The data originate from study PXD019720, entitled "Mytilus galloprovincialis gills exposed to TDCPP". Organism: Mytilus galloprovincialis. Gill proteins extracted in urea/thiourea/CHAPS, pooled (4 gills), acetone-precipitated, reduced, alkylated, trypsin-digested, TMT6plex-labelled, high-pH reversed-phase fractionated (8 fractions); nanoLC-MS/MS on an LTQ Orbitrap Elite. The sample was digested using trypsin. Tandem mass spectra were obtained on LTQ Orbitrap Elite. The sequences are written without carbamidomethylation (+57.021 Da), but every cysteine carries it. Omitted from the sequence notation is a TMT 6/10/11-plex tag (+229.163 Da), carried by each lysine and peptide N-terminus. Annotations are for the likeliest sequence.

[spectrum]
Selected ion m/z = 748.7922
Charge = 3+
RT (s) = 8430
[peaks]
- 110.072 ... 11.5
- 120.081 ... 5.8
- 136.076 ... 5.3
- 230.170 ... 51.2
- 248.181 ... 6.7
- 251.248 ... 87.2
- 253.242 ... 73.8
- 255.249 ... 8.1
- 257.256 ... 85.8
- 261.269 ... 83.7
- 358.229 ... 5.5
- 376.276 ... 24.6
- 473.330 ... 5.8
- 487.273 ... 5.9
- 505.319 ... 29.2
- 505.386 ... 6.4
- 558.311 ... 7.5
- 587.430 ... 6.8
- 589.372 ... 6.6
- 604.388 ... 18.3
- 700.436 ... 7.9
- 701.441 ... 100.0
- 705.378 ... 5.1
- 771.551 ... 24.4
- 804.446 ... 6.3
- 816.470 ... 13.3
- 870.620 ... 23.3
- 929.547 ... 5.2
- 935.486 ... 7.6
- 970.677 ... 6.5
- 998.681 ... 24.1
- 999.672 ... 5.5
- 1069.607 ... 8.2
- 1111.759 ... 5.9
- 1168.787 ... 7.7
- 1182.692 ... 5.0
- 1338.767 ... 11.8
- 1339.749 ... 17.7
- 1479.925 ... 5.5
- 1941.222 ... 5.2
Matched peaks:
ion	m/z
y1+	376.28
y2+	505.32
y3+	604.39
y4+	701.44
y5+	816.47
y6+	929.55
b1+	587.43
b3+	771.55
b4+	870.62
b5+	998.68
b6+	1111.76
b7+	1168.79
y8-CH4SO+	1069.61
y9-CH4SO+	1182.69
b10-CH4SO+	1479.93
a5+	970.68
intact tag	230.17
Shortlist:
1. KLAVQLGM(ox)LDPVEK: firm, 99%
PTMs: oxidation on M8
Formula: C93[13C]12H181N20[15N]3O27S
Monoisotopic mass: 2243.3532 Da
Precursor mass error: +0.7 ppm
Intensity explained: 43%
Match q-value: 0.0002
Source protein: Peroxiredoxin 6, 1-Cys peroxiredoxin (MGAL_10B004040, A0A8B6FA66)
Position in protein: 113-126
Organism: Mytilus galloprovincialis
Observed mass: 2243.355 Da